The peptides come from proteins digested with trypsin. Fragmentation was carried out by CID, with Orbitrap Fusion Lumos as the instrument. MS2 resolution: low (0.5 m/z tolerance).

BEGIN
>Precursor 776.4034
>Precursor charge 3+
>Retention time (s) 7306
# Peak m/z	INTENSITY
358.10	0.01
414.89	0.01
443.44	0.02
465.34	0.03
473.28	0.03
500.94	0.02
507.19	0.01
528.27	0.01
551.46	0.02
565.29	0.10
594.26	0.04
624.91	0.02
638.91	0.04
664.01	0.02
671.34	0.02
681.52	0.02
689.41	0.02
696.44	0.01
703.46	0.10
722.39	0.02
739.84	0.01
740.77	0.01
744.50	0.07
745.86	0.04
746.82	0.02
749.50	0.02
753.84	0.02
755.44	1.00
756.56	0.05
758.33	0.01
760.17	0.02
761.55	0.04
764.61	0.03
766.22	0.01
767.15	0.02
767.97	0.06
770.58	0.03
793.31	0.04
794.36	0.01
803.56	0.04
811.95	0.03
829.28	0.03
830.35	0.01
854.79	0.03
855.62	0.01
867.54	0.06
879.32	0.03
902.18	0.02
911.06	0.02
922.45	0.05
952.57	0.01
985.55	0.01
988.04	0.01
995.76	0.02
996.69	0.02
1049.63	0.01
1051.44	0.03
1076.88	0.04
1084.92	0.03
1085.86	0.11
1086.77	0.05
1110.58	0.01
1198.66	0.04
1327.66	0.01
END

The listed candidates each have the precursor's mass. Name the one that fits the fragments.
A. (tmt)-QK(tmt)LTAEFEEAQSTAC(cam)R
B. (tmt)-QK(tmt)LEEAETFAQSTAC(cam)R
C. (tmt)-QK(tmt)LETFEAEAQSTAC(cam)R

(tmt)-QK(tmt)LTAEFEEAQSTAC(cam)R, candidate A.

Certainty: confident, 99%
What each peak is:
ion	m/z
b4^2	465.34
b5^2	500.94
b6^2	565.29
y5	594.26
b7^2	638.91
b8^2	703.46
y6	722.39
b9^2	767.97
y7	793.31
y7 13C	794.36
b10^2	803.56
b11^2	867.54
y8	922.45
y9	1051.44
y10	1198.66